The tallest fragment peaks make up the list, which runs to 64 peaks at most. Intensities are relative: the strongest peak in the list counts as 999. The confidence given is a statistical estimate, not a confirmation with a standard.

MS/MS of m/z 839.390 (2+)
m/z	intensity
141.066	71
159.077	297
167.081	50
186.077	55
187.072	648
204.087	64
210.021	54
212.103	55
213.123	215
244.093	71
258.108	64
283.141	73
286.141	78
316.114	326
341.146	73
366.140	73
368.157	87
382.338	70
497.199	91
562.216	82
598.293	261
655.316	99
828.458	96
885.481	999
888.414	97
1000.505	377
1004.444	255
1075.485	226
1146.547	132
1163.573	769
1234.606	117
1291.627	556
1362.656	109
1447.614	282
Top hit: GEEAGAYDGPRTADGIV
ID confidence: 0.99
Mods: none; Formula: C70H108N20O28; Theoretical neutral mass: 1676.7642 Da; Cleavages seen: 9 of 16; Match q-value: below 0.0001; Organism: Mus musculus; Precursor neutral mass: 1676.765 Da
Fragment matches:
159.077,a2
187.072,b2
244.093,internal-ADG
258.108,internal-EAG
286.141,internal-DGI
316.114,b3
497.199,b6-H2O
598.293,internal-PRTADG
828.458,y8
885.481,y9
1000.505,y10
1146.547,y11-NH3
1163.573,y11
1234.606,y12
1291.627,y13
1362.656,y14
1447.614,b15

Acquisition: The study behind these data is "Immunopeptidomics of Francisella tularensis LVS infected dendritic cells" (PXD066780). The study identifies MHC class II peptides from Francisella tularensis presented by mouse bone marrow-derived dendritic cells infected with the LVS strain or its dsbA deletion mutant, with lipopolysaccharide-stimulated uninfected cells as controls. It also compares the proteomes of in vitro cultured LVS and LVS dsbA mutant bacteria by label-free quantitation. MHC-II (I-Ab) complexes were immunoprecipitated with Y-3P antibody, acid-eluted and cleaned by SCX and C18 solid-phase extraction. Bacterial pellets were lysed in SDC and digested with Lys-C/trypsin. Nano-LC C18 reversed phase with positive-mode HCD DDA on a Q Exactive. Proteolytic digestion was not part of the sample preparation. The mass spectrometer used for acquisition was Q Exactive.